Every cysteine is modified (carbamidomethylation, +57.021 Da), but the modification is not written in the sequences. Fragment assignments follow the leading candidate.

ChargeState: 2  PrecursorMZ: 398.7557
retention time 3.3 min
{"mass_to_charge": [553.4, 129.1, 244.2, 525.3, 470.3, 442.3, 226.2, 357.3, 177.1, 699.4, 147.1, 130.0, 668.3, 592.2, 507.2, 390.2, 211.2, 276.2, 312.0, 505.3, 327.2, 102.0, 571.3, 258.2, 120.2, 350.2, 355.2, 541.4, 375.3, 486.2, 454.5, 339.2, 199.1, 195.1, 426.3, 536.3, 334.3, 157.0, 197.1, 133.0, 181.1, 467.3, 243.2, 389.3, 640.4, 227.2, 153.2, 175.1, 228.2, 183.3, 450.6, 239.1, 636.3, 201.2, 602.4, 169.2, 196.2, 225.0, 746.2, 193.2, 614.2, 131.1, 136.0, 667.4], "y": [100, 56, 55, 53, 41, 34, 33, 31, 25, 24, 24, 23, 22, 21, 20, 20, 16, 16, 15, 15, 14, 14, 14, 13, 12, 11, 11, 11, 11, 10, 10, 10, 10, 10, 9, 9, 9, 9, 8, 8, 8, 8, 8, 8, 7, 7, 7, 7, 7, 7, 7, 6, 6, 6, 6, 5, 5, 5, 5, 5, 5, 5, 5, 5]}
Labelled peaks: 147.1 [y1] | 357.3 [y3] | 553.4 [y5] | 640.4 [y6] | 339.2 [y3-H2O] | 536.3 [b5-NH3] | 129.1 [a1] | 226.2 [b2-H2O or y2-H2O] | 244.2 [y2 or b2]
Best candidate: RSPVLPK
Confidence in the match: 99%
Mods: none
Elemental formula: C36H65N11O9
Monoisotopic mass: 795.4967 Da
Matched intensity: 32%
Bonds covered: 4 of 6

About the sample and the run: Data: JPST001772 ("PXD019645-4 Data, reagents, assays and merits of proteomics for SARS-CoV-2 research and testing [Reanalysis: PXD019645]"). The peptides come from proteins digested with trypsin. Data acquired on Orbitrap Fusion Lumos. Fragment masses are of low resolution, good to about 0.5 m/z.